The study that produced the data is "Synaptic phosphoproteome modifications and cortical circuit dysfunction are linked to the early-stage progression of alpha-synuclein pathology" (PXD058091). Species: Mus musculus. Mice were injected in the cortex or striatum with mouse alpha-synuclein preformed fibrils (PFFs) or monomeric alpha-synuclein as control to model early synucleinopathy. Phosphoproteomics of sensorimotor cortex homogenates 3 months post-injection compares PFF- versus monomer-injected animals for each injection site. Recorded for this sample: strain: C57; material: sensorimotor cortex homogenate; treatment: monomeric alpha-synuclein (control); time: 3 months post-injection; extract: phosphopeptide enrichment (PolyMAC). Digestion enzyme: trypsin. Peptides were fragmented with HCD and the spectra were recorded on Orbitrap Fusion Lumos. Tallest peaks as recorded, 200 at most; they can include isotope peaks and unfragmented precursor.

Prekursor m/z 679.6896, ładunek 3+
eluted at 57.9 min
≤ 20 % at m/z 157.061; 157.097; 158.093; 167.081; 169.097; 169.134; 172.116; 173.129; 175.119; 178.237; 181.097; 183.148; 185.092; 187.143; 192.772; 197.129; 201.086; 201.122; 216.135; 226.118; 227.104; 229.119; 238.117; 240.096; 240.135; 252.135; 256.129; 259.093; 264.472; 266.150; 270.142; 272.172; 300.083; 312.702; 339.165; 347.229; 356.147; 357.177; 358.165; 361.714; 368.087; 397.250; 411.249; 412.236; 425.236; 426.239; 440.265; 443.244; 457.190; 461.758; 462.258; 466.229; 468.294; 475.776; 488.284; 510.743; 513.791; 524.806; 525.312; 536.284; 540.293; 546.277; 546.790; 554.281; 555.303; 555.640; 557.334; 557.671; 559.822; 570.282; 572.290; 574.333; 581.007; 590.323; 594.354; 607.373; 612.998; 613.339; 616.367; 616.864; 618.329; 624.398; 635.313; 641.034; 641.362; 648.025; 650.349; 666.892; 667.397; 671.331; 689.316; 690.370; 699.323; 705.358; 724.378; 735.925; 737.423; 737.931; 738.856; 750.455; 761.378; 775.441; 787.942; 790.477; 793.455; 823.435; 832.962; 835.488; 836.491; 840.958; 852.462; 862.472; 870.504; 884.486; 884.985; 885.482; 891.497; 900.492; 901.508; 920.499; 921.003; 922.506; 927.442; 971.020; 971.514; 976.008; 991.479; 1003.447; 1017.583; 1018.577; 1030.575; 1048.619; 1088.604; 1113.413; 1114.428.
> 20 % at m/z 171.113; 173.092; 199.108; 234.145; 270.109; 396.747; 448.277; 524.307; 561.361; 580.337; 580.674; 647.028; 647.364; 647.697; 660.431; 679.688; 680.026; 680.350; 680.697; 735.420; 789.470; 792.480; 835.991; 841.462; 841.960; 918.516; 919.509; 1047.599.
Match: AES(ph)PVKEKAVEEVITISK (prob. 0.99)
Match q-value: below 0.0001; Protein match: Neurofilament medium polypeptide (Nefm, P08553); Location: 667-684; Neutral mass: 2036.047 Da
Peak identities:
* 234.15 = y(2)
* 347.23 = y(3)
* 448.28 = y(4)
* 561.36 = y(5)
* 660.43 = y(6)
* 789.47 = y(7)
* 918.52 = y(8)
* 1017.58 = y(9)
* 1088.60 = y(10)
* 737.42 = y(13)^2+
* 835.49 = y(15)^2+
* 613.00 = y(16)^3+
* 201.09 = b(2)
* 368.09 = b(3)
* 510.74 = b(9)^2+
* 689.32 = b(12)^2+
* 738.86 = b(13)^2+
* 216.14 = y(2)-18
* 900.49 = y(8)-18
* 270.11 = b(3)-98
* 466.23 = b(5)-98
* 922.51 = b(9)-98
* 1003.45 = b(9)-17
* 461.76 = b(9)-98^2+
* 173.09 = a(2)
* 647.03 = precursor-98^3+
* 679.69 = precursor^3+
* 462.26 = b(9)-98^2+ 13C
* 647.36 = precursor-98^3+ 13C
* 647.70 = precursor-98^3+ 13C2
* 648.03 = precursor-98^3+ 13C3
* 680.03 = precursor^3+ 13C
* 737.93 = y(13)^2+ 13C
* 790.48 = y(7) 13C
* 835.99 = y(15)^2+ 13C
* 836.49 = y(15)^2+ 13C2
* 1018.58 = y(9) 13C